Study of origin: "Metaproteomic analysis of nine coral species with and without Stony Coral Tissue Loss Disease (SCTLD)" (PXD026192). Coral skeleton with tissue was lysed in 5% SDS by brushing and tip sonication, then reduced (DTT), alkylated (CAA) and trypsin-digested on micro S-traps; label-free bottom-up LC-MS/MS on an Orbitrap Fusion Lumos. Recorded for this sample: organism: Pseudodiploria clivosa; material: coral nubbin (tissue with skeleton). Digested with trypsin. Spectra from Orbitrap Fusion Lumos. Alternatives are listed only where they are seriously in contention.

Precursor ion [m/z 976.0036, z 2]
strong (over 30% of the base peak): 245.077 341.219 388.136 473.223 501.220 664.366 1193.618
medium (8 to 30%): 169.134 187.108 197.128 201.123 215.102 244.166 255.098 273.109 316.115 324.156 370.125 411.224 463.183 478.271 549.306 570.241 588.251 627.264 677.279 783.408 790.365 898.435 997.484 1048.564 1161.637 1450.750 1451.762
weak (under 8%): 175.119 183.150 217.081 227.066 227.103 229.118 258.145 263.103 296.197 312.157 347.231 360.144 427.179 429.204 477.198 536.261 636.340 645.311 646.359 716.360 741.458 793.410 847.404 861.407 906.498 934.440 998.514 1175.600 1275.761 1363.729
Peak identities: 244.17 y2 +PK, 341.22 y3 +P, 664.37 y6 +PPE, 793.41 y7 +E, 906.50 y8 +L, 1048.56 y10 +AA, 1161.64 y11 +L, 215.10 b2 +N(deam)V, 477.20 b4 +FD, 677.28 b6 +EA, 790.37 b7 +I, 549.31 y5-18, 646.36 y6-18, 187.11 a2, 316.12 internal DEA, 324.16 internal EPP, 411.22 internal ALEP, 463.18 internal FDEA
Shortlist: {"N(deam)VFDEAILAALEPPEPPK": "very high"}
Theoretical neutral mass: 1949.9986 Da | Intensity explained: 33% | Backbone bonds with an ion: 10 of 17 | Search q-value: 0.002